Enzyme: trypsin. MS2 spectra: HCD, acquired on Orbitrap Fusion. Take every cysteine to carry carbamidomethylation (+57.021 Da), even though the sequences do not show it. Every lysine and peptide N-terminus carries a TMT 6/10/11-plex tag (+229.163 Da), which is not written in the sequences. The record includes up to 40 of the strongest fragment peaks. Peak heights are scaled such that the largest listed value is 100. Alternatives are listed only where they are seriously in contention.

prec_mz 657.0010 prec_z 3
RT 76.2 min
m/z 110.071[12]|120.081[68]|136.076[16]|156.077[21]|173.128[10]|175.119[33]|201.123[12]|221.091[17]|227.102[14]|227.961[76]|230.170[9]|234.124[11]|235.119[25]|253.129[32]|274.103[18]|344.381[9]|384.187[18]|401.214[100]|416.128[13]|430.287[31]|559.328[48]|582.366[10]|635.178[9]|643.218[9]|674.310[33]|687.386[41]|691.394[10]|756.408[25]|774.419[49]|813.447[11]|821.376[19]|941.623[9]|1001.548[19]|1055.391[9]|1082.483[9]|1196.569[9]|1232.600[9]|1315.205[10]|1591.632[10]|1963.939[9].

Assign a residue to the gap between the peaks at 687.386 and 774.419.
The step is 87.033; serine (S) has residue mass 87.032 and matches it.

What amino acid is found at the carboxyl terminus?
R, arginine.

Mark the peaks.
175.119 [y1 +R], 401.214 [y3 +PE], 674.310 [y6 +GTD], 821.376 [y7 +F], 1082.483 [y9 +NF], 430.287 [b2 +TV], 559.328 [b3 +E], 687.386 [b4 +Q], 774.419 [b5 +S], 1001.548 [b7 +LN], 384.187 [y3-NH3], 756.408 [b5-H2O], 173.128 [internal SL-CO], 201.123 [internal SL], 227.102 [internal PE], 274.103 [internal GTD], 120.081 [Imm-F], 230.170 [whole tag]

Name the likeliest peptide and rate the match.
1. TVEQSLNFFGTDPER, high

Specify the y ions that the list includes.
y1, y3, y6, y7 and y9.

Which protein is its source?
Calcium-transporting ATPase sarcoplasmic/endoplasmic reticulum type (SERCA, P22700), residues 8 to 22.

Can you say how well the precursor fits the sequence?
Error +1.0 ppm vs. calculated m/z 657.0003.

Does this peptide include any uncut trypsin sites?
Zero missed sites.